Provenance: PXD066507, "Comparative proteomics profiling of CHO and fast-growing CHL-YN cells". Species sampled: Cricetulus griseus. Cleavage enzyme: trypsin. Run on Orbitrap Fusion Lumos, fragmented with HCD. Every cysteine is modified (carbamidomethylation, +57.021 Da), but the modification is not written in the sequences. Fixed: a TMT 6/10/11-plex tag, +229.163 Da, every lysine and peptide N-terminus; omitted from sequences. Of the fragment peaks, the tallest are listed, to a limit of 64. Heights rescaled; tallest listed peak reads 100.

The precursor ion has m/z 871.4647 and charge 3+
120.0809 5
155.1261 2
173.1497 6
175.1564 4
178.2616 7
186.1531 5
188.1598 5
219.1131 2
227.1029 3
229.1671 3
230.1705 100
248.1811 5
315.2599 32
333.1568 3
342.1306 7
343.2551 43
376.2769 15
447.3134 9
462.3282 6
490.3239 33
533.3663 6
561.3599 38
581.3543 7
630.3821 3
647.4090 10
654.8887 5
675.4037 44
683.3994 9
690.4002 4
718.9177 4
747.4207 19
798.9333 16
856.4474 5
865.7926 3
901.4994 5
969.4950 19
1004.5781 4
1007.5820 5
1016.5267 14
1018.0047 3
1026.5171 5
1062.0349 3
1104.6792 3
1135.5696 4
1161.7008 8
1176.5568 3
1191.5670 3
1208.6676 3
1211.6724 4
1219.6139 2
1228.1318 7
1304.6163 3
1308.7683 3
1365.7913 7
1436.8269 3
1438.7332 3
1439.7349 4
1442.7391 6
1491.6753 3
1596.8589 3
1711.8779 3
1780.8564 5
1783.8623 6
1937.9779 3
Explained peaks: 120.0809 -> immonium F | 219.1131 -> FA internal | 227.1029 -> PE internal | 230.1705 -> tag ion | 315.2599 -> a1 | 333.1568 -> FAN internal | 342.1306 -> PED internal | 343.2551 -> b1 | 376.2769 -> y1 | 447.3134 -> y2 | 462.3282 -> a2 | 490.3239 -> b2 | 533.3663 -> a3 | 561.3599 -> b3 | 581.3543 -> y7²⁺ | 647.4090 -> a4 | 654.8887 -> y8²⁺ | 675.4037 -> b4 | 683.3994 -> y9²⁺ | 690.4002 -> y4 | 718.9177 -> y10²⁺ | 747.4207 -> y5 | 798.9333 -> y11²⁺ | 856.4474 -> y12²⁺ | 865.7926 -> p-NH3³⁺ | 901.4994 -> b6 | 969.4950 -> y14²⁺ | 1016.5267 -> b7 | 1018.0047 -> b15-NH3²⁺ | 1026.5171 -> b15²⁺ | 1062.0349 -> y16²⁺ | 1104.6792 -> y6 | 1135.5696 -> y17²⁺ | 1161.7008 -> y7 | 1176.5568 -> b8 | 1304.6163 -> b10 | 1308.7683 -> y8 | 1365.7913 -> y9 | 1436.8269 -> y10 | 1491.6753 -> b12-NH3 | 1596.8589 -> y11 | 1711.8779 -> y12 | 1937.9779 -> y14
Suggested sequence: IFANPEDCAGFGKGENAK
ID confidence: near certain
Other possibilities: n/a
Modifications: only the fixed ones
Calculated mass: 2611.3673 Da
Precursor mass error: +1.9 ppm
Bonds covered: 16 of 17
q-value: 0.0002
Measured neutral mass: 2611.372 Da